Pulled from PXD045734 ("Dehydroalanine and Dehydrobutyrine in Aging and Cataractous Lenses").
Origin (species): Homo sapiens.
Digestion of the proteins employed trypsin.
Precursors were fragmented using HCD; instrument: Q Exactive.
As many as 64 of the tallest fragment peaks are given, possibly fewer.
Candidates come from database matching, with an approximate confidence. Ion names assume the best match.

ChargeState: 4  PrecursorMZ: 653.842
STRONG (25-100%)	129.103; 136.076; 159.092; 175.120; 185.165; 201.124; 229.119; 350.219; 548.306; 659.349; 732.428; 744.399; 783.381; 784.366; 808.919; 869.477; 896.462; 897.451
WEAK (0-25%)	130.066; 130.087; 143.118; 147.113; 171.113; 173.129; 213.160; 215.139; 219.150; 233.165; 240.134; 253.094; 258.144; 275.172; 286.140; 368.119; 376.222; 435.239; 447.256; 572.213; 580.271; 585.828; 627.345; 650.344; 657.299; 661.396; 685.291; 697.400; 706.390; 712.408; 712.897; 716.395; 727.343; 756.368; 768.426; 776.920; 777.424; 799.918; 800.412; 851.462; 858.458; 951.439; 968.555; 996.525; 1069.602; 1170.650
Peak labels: 147.113: y1, 275.172: y2, 376.222: y3, 447.256: y4, 548.306: y5, 661.396: y6, 732.428: y7, 968.555: y9, 1069.602: y10, 1170.650: y11, 585.828: y11²⁺, 659.349: y12²⁺, 744.399: y14²⁺, 808.919: y15²⁺, 858.458: y16²⁺, 213.160: b2, 350.219: b3, 580.271: b5, 727.343: b6, 784.366: b7, 897.451: b8, 996.525: b9, 129.103: y1-H2O, 130.087: y1-NH3, 258.144: y2-NH3, 627.345: y12-CH4SO²⁺, 650.344: y12-H2O²⁺, 776.920: y15-CH4SO²⁺, 799.918: y15-H2O²⁺, 800.412: y15-NH3²⁺, 185.165: a2, 756.368: a7, 143.118: int GI-CO, 171.113: int GI, 173.129: int TV-CO, 201.124: int TV, 215.139: int IT, 229.119: int VE, 253.094: int HD, 286.140: int VEG, 368.119: int HDN(deam), 777.424: y15-CH4SO²⁺ M+1
Proposed peptides:
#1 VIHDN(deam)FGIVEGLM(ox)TTVHAITATQK	0.95
Formula: C115H186N30O37S
Calculated mass: 2611.3316 Da
Explained intensity: 68%
Bond coverage: 19 of 23
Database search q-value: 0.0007
Protein match: Glyceraldehyde-3-phosphate dehydrogenase (GAPDH, P04406)
Observed mass: 2611.339 Da
Order taken from the database: V1-I2, D4-N5, G11-L12, V16-H17